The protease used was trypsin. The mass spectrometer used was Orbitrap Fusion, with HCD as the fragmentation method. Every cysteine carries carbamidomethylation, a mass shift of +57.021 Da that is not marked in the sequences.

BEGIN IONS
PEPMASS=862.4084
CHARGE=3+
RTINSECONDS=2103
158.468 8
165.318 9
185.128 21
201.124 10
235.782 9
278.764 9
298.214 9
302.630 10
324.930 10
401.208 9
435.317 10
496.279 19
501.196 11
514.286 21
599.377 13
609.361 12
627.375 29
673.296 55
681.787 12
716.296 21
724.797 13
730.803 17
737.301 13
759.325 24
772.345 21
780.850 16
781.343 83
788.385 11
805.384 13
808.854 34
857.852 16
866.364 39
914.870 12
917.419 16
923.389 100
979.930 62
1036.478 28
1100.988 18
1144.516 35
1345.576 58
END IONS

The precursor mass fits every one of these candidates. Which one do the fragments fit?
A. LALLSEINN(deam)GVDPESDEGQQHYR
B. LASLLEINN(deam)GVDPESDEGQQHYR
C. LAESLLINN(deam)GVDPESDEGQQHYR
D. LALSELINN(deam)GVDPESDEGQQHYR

(D)

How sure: 95%
Marked peaks:
788.385 y(6)
917.419 y(7)
1345.576 y(11)
673.296 y(11)²⁺
730.803 y(12)²⁺
808.854 y(14)²⁺
866.364 y(15)²⁺
923.389 y(16)²⁺
979.930 y(17)²⁺
1036.478 y(18)²⁺
1100.988 y(19)²⁺
1144.516 y(20)²⁺
185.128 b(2)
298.214 b(3)
514.286 b(5)
627.375 b(6)
857.852 y(15)-NH3²⁺
914.870 y(16)-NH3²⁺
496.279 b(5)-H2O
609.361 b(6)-H2O
599.377 a(6)
201.124 internal-LS
401.208 internal-ALSE